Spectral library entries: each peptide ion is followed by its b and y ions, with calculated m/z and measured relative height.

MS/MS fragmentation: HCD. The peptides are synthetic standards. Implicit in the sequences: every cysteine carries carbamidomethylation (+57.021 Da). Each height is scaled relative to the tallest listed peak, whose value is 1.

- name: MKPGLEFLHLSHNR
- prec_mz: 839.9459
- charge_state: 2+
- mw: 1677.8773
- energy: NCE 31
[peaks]
(1419.749,0.14) [y12]
(1322.696,0.03) [y11]
(1265.675,0.01) [y10]
(1152.591,0.07) [y9]
(1023.548,0.09) [y8]
(876.480,0.08) [y7]
(774.426,0.05) [y13(2+)]
(763.396,0.17) [y6]
(710.378,1.00) [y12(2+)]
(661.852,0.04) [y11(2+)]
(633.341,0.02) [y10(2+)]
(627.339,0.02) [b11(2+)]
(626.337,0.09) [y5]
(576.799,0.02) [y9(2+)]
(513.253,0.11) [y4]
(512.278,0.01) [y8(2+)]
(426.221,0.03) [y3]
(289.162,0.03) [y2]
(260.143,0.03) [b2]
(175.119,0.04) [y1]

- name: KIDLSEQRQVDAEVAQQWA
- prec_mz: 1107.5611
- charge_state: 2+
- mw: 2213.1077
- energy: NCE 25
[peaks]
(1063.037,0.70) [b18(2+)]
(969.998,1.00) [b17(2+)]
(905.968,0.40) [b16(2+)]
(841.939,0.10) [b15(2+)]
(806.420,0.10) [b14(2+)]
(404.193,0.20) [y3]
(357.213,0.10) [b3]

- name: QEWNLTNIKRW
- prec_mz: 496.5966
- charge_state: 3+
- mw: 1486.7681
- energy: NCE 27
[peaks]
(1044.595,0.02) [y8]
(930.552,0.03) [y7]
(817.468,0.13) [y6]
(716.420,0.18) [y5]
(680.362,0.13) [y10(2+)]
(642.346,0.05) [b10(2+)]
(615.841,0.85) [y9(2+)]
(602.377,0.09) [y4]
(558.231,0.03) [b4]
(522.801,1.00) [y8(2+)]
(489.293,0.17) [y3]
(465.780,0.55) [y7(2+)]
(444.188,0.01) [b3]
(409.238,0.54) [y6(2+)]
(361.198,0.07) [y2]
(358.714,0.13) [y5(2+)]
(301.692,0.04) [y4(2+)]
(258.108,0.11) [b2]
(205.097,0.03) [y1]

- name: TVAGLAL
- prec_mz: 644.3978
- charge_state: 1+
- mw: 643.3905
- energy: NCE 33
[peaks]
(513.303,0.10) [b6]
(444.282,0.16) [y5]
(442.266,0.33) [b5]
(373.245,0.07) [y4]
(329.182,1.00) [b4]
(316.223,0.10) [y3]
(272.160,0.32) [b3]
(203.139,0.60) [y2]
(201.123,0.71) [b2]
(132.102,0.06) [y1]